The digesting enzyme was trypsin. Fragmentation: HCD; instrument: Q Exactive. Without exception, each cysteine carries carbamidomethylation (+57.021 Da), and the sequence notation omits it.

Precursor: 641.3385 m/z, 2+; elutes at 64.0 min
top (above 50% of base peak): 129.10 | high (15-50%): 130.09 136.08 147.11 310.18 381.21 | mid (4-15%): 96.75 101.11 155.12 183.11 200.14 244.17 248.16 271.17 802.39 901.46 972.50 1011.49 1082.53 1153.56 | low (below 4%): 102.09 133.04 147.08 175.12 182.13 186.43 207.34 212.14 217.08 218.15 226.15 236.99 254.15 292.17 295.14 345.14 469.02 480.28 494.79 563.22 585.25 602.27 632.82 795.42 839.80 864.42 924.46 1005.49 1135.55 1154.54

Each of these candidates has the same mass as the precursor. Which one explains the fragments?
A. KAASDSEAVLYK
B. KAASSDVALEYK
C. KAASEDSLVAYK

Pick C, KAASEDSLVAYK. Tally of matched b and y ions: 10 for A, 10 for B and 16 for C.

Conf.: 0.99
Annotation: 129.10 [y1-H2O], 147.11 [y1], 136.08 [Y immonium], 310.18 [y2], 130.09 [y1-NH3], 381.21 [y3], 1082.53 [y10], 972.50 [b10], 1153.56 [y11], 901.46 [b9], 101.11 [a1], 200.14 [b2], 1011.49 [y9], 802.39 [b8], 183.11 [b2-NH3], 271.17 [b3], 480.28 [y4], 632.82 [prec-NH3²⁺], 1135.55 [b11], 254.15 [b3-NH3], 795.42 [y7], 602.27 [b6], 924.46 [y8], 292.17 [y2-H2O], 585.25 [b6-NH3], 217.08 [internal SE], 182.13 [b2-H2O]